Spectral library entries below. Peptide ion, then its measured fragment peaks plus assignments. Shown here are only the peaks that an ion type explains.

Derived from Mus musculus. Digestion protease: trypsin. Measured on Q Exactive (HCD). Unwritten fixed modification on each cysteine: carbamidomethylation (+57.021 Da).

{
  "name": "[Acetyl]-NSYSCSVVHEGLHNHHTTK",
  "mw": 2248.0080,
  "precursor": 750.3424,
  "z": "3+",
  "msms": [[921.935, 100, "y16^2"], [226.081, 99, "b2-18"], [244.092, 65, "b2"], [1003.467, 53, "y17^2"], [913.428, 48, "y16-17^2"], [1044.532, 41, "y9"], [798.408, 40, "y14^2"], [878.419, 39, "y15^2"], [655.819, 39, "y11^2"], [486.266, 37, "y4"], [1310.633, 37, "y11"], [349.207, 33, "y3"], [223.107, 31, "int(SY-28)"], [705.355, 30, "y12^2"], [912.930, 28, "y16-18^2"], [874.427, 26, "y7"], [1173.573, 25, "y10"], [216.097, 24, "a2"], [994.961, 24, "y17-17^2"], [737.368, 24, "y6"], [623.325, 19, "y5"], [407.155, 19, "b3"], [389.144, 18, "b3-18"], [869.912, 18, "y15-17^2"], [157.060, 17, "b1"], [1409.700, 17, "y12"], [379.160, 16, "a3"], [468.256, 15, "y4-18"], [248.160, 15, "y2"], [227.066, 14, "b2-17"], [994.461, 13, "y17-18^2"], [239.113, 12, "int(HT)"], [248.069, 12, "int(SC)"], [317.091, 11, "int(SCS-18)"], [647.313, 11, "y11-18^2 M+1"], [754.891, 11, "y13^2"], [347.137, 11, "int(CSV)"], [646.817, 10, "y11-18^2"], [335.101, 10, "int(SCS)"], [251.102, 10, "int(SY)"], [1046.984, 10, "y18^2"], [1156.559, 10, "y10-18 M+1"], [869.412, 10, "y15-18^2"], [1155.563, 9, "y10-18"], [696.847, 9, "y12-17^2"], [696.350, 9, "y12-18^2"], [434.169, 9, "int(SCSV)"], [1292.622, 9, "y11-18"]]
}
Reliability: 0.90